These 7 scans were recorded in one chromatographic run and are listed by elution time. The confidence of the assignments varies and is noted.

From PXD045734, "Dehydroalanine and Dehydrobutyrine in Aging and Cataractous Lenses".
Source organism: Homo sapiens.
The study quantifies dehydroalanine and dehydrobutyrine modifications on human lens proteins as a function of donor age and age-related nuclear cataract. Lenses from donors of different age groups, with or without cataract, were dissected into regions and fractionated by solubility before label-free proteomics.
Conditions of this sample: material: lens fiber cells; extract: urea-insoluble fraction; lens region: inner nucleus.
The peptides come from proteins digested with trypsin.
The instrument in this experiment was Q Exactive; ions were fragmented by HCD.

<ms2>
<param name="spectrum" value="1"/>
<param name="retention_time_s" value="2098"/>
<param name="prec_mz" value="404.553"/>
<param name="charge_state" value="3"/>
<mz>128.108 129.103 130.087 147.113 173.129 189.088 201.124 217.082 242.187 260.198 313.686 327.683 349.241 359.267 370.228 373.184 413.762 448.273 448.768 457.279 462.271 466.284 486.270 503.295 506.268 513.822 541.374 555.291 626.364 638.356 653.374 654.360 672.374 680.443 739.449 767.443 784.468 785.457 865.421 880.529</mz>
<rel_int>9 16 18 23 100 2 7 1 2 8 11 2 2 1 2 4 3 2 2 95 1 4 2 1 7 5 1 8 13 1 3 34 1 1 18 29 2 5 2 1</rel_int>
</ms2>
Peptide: SISERLS[+79.9663]VLK
Assignment confidence: 0.90
Next best: SIS[+79.9663]ERLSVLK (confidence 0.05)
The fragments leave the site open.
Theoretical neutral mass: 1210.6323 Da
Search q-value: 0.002
Peak labels, taking the likeliest candidate: y1-H2O at 129.103; y1-NH3 at 130.087; y1 at 147.113; a2 at 173.129; internal SE-CO at 189.088; b2 at 201.124; internal SE at 217.082; y2-H2O at 242.187; y2 at 260.198; y6-H3PO4(2+) at 349.241; y3 at 359.267; internal SER at 373.184; y7-H3PO4(2+) at 413.762; y8-H3PO4(2+) at 457.279; internal ISER at 486.270; y8(2+) at 506.268; y9-H3PO4(2+) at 513.822; y5-H3PO4 at 541.374; b5-H2O at 555.291

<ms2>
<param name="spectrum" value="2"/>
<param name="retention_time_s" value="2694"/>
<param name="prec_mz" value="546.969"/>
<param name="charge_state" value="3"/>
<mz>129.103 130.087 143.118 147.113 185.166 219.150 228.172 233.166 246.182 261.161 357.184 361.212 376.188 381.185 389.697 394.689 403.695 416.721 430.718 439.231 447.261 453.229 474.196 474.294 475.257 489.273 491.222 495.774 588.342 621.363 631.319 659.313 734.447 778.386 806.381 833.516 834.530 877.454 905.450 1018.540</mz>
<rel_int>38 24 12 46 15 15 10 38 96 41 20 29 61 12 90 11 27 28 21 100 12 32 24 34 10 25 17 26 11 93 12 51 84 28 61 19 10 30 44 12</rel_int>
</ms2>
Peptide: SDRDK[+57.0215]FVIFLDVK
Assignment confidence: 0.50
Next best: [+57.0215]-SDRDKFVIFLDVK (confidence 0.20); something else (confidence 0.30)
The fragments leave the site open.
Peak labels, taking the likeliest candidate: y1-H2O at 129.103; y1-NH3 at 130.087; y1 at 147.113; y2-H2O at 228.172; internal IF-CO at 233.166; y2 at 246.182; internal IF at 261.161; y3 at 361.212; internal FLD at 376.188; b6-H2O(2+) at 394.689; b6(2+) at 403.695; b7(2+) at 453.229; b4 at 474.196; y4 at 474.294; internal FLDV at 475.257; internal IFLD at 489.273; y5 at 621.363; a5 at 631.319; b5 at 659.313; y6 at 734.447; a6 at 778.386; b6 at 806.381; y7 at 833.516; a7 at 877.454; b7 at 905.450; b8 at 1018.540

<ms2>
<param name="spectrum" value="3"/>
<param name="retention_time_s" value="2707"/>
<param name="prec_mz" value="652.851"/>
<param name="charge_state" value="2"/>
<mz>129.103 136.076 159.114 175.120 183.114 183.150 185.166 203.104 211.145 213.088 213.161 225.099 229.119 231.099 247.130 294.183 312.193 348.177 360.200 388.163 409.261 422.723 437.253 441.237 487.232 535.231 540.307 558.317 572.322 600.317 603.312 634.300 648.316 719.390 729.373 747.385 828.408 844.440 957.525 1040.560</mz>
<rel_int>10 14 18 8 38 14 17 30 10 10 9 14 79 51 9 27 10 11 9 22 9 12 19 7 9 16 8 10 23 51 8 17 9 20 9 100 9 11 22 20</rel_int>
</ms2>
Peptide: IVSHYFPLTEV
Assignment confidence: 0.99
Theoretical neutral mass: 1303.6812 Da
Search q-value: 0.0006
Peak labels: immonium Y at 136.076; internal PL-CO at 183.150; a2 at 185.166; internal TE-CO at 203.104; internal PL at 211.145; internal TE-H2O at 213.088; b2 at 213.161; internal SH at 225.099; y2-H2O at 229.119; internal TE at 231.099; y2 at 247.130; internal PLT-H2O at 294.183; internal PLT at 312.193; y3 at 348.177; internal SHY at 388.163; b7(2+) at 422.723; b4 at 437.253; internal PLTE at 441.237; internal VSHY at 487.232; internal SHYF at 535.231; y5-H2O at 540.307; y5 at 558.317; a5 at 572.322; b5 at 600.317; a6 at 719.390; b6-H2O at 729.373; b6 at 747.385; b7 at 844.440; b8 at 957.525; b9-H2O at 1040.560

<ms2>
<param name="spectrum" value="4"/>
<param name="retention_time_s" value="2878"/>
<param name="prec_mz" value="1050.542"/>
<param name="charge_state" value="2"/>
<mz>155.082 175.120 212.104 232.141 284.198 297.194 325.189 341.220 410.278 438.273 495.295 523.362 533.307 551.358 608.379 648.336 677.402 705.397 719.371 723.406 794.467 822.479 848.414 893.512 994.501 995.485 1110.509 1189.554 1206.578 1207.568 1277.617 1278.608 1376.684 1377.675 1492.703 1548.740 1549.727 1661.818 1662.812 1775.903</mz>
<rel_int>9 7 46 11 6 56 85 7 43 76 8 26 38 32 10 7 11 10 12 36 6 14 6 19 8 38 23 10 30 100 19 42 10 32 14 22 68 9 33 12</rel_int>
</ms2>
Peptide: PGGLLLGDVAPN[+0.9840]FEAN[+0.9840]TTVGR
Assignment confidence: 0.99
Theoretical neutral mass: 2099.0535 Da
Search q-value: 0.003
Peak labels: b2 at 155.082; y1 at 175.120; b3 at 212.104; y2 at 232.141; internal GLL at 284.198; a4 at 297.194; b4 at 325.189; internal GGLL at 341.220; a5 at 410.278; b5 at 438.273; a6 at 523.362; y5 at 533.307; b6 at 551.358; b7 at 608.379; y6 at 648.336; b8-H2O at 705.397; y7 at 719.371; b8 at 723.406; b9 at 822.479; y8 at 848.414; b10 at 893.512; y9 at 995.485; y10 at 1110.509; y11-H2O at 1189.554; y11 at 1207.568; y12 at 1278.608; y13 at 1377.675; y14 at 1492.703; y15 at 1549.727; y16 at 1662.812; y17 at 1775.903

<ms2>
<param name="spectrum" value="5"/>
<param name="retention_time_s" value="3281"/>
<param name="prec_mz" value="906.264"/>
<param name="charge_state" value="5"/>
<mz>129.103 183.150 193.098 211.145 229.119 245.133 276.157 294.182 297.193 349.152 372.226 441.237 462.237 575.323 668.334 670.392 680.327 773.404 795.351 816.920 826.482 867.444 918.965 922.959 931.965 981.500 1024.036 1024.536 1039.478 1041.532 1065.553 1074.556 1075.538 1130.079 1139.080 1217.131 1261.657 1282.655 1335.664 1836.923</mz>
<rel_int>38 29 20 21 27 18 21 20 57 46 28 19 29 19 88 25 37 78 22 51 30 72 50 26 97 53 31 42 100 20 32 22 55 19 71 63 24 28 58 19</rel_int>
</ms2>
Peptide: GYQLLEEEKIVSHYFPLTEVGMVETSPLPAKPFN[+0.9840]QFEEK at M+2
Assignment confidence: 0.90
Theoretical neutral mass: 4524.2451 Da
Peak labels: y1-H2O at 129.103; internal PL-CO at 183.150; a2 at 193.098; internal PL at 211.145; internal EV at 229.119; y2 at 276.157; internal PAK at 297.193; b3 at 349.152; internal PLTE at 441.237; b4 at 462.237; b5 at 575.323; y11(2+) at 668.334; y5 at 680.327; y13(2+) at 773.404; y6 at 795.351; y14(2+) at 816.920; y15(2+) at 867.444; b15(2+) at 918.965; y16-H2O(2+) at 922.959; y16(2+) at 931.965; y17(2+) at 981.500; b17(2+) at 1024.036; b17(2+)+i at 1024.536; y8 at 1039.478; b18-H2O(2+) at 1065.553; b18(2+) at 1074.556; y19(2+) at 1075.538; b19-H2O(2+) at 1130.079; b19(2+) at 1139.080; b21(2+) at 1217.131; b22(2+) at 1282.655; y11 at 1335.664; b15 at 1836.923

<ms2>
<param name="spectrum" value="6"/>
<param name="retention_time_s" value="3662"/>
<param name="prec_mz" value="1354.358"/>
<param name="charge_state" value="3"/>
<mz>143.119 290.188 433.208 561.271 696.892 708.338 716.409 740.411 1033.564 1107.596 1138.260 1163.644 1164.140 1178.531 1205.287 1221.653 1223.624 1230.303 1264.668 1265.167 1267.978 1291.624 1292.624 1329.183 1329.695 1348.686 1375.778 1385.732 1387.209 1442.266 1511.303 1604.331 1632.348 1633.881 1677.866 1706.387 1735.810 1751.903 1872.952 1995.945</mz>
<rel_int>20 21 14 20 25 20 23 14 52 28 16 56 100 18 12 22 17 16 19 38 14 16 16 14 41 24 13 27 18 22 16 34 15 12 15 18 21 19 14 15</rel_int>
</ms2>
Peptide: unassigned

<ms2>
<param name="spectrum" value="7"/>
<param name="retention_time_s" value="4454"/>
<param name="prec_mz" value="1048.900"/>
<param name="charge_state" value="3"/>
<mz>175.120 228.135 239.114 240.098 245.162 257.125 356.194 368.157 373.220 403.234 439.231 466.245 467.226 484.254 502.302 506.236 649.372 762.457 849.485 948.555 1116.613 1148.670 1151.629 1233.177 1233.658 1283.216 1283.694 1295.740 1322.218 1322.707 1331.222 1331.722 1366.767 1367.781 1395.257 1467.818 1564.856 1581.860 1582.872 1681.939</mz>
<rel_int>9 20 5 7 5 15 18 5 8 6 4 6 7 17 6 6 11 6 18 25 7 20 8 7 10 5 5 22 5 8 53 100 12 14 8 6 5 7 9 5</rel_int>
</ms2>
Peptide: no confident match